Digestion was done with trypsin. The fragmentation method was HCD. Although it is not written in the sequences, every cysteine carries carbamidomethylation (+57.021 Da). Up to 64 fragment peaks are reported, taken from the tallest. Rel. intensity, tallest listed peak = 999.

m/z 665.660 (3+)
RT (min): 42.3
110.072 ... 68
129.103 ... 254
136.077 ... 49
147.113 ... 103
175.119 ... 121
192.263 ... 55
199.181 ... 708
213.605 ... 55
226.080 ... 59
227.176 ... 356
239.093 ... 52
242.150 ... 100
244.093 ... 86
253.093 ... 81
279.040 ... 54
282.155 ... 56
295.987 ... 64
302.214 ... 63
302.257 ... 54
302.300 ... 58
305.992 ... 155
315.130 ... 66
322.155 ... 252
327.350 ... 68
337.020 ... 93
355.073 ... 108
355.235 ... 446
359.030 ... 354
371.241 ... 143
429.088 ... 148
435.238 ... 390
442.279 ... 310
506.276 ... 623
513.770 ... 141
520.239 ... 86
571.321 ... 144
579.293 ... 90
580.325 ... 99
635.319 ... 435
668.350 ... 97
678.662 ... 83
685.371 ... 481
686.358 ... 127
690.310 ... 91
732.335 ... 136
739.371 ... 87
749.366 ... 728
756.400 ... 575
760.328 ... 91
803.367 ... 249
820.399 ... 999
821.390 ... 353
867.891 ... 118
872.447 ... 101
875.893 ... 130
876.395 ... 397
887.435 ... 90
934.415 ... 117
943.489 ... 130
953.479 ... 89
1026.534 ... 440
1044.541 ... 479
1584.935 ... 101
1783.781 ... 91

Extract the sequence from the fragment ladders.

The precursor, m/z 665.660 with charge state 3+, has neutral mass 1993.958 Da.

y series | from C-terminus | start H2O + H+ (19.018):
y1 175.119: +156.101 = R
y2 322.155: +147.036 = M(+15.99)
y3 435.238: +113.083 = L/I
y4 506.276: +71.038 = A
y5 635.319: +129.043 = E
y6 749.366: +114.047 = N
y7 820.399: +71.033 = A
Going from the last y ion to the whole peptide (MH+): 1174.57 = residues not identified by this step

b series, N-terminal residue first, counted from a proton (1.007):
b2 227.176: +226.169 = a gap consistent with L/I + L/I
b3 355.235: +128.059 = Q
b 943.489: +588.254 = residues not identified by this step
b 1044.541: +101.052 = T

b 1044.541 plus y 820.399 differs from the neutral mass plus two protons by 131.03 = M

Together the steps give (226.169 Da)Q(588.254 Da)TMANEALM(ox)R, with each open stretch written as its mass. L is written for L/I.

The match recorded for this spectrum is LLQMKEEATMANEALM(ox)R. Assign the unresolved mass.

226.169 Da is LL, whose residues add up to 226.168.
588.254 Da is MKEEA, whose residues add up to 588.258.
Calculated mass 1993.964 Da; observed 1993.958 Da.

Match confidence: 90%
Fragment ions: 175.119 [y1]; 322.155 [y2]; 435.238 [y3]; 506.276 [y4]; 635.319 [y5]; 749.366 [y6]; 820.399 [y7]; 227.176 [b2]; 355.235 [b3]; 943.489 [b8]; 1044.541 [b9]; 371.241 [y3-CH4SO]; 442.279 [y4-CH4SO]; 571.321 [y5-CH4SO]; 732.335 [y6-NH3]; 756.400 [y7-CH4SO]; 803.367 [y7-NH3]; 887.435 [y8-CH4SO]; 934.415 [y8-NH3]; 875.893 [y15-H2O^2]; 876.395 [y15-NH3^2]; 1026.534 [b9-H2O]; 513.770 [b9-H2O^2]; 579.293 [b10-H2O^2]; 199.181 [a2]; 226.080 [int(NE-H2O)]; 242.150 [int(LQ)]; 244.093 [int(NE)]; 315.130 [int(ANE)]